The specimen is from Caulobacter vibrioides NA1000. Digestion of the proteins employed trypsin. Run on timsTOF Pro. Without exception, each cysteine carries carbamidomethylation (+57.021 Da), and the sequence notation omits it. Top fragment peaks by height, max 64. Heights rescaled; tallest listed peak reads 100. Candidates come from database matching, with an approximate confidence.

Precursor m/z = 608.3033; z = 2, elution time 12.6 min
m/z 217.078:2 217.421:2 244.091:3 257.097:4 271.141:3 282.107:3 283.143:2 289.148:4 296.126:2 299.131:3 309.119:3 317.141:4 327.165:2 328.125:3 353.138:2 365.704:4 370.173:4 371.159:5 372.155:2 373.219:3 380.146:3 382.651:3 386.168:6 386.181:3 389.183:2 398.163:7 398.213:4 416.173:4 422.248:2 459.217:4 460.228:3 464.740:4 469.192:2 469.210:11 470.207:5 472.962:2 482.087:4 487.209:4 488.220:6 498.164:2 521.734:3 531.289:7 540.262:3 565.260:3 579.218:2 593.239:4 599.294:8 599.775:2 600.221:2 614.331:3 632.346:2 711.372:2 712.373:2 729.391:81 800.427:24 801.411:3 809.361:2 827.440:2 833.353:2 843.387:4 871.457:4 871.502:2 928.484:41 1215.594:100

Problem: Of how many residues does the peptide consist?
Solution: It has 13 residues.

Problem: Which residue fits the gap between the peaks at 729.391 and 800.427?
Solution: The distance between the peaks is 71.036, which fits the residue mass of alanine (A), 71.037.

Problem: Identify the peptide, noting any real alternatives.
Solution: TN(deam)AGAAPTSAPTR 0.98

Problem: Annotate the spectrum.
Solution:
ion	m/z
b(2)	217.078
internal-N(deam)AG	244.091
internal-AGAA	271.141
y(3)	373.219
b(5)-H2O	398.163
b(5)	416.173
a(6)	459.217
y(10) 2+	464.740
b(6)-H2O	469.210
b(6)	487.209
y(5)	531.289
precursor-H2O 2+	599.294
y(6)-H2O	614.331
y(6)	632.346
y(7)-H2O	711.372
y(7)-NH3	712.373
y(7)	729.391
y(8)	800.427
b(10)	843.387
y(9)	871.457
y(10)	928.484
precursor	1215.594